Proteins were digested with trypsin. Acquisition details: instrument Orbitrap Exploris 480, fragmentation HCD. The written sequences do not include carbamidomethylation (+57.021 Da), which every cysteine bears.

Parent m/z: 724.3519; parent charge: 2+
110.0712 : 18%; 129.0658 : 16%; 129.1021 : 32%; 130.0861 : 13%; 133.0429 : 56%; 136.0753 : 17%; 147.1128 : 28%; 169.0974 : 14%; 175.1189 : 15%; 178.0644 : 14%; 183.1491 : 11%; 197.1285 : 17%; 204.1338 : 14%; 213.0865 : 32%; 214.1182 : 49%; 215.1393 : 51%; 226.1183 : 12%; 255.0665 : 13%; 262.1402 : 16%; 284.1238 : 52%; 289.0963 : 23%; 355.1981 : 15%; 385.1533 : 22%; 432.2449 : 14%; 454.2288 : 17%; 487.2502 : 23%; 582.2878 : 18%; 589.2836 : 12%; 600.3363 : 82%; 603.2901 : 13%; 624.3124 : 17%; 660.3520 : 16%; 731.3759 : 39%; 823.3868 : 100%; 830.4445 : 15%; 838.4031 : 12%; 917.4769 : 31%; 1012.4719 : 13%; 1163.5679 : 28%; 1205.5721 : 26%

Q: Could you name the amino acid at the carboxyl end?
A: Lysine, K.

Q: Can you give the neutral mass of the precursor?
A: (m/z − 1.00728) × 2 = 1446.689 Da.

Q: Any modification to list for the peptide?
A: No reportable modification.

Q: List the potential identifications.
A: ELCQSVMPAGIDK (0.99)

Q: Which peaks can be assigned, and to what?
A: 129.1021 y1-H2O | 130.0861 y1-NH3 | 133.0429 imm. C(cam) | 147.1128 y1 | 215.1393 a2 | 226.1183 PAG internal | 262.1402 y2 | 385.1533 b3-H2O | 432.2449 y4 | 454.2288 PAGID internal | 600.3363 y6 | 603.2901 y11++ | 731.3759 y7 | 830.4445 y8 | 917.4769 y9 | 1205.5721 y11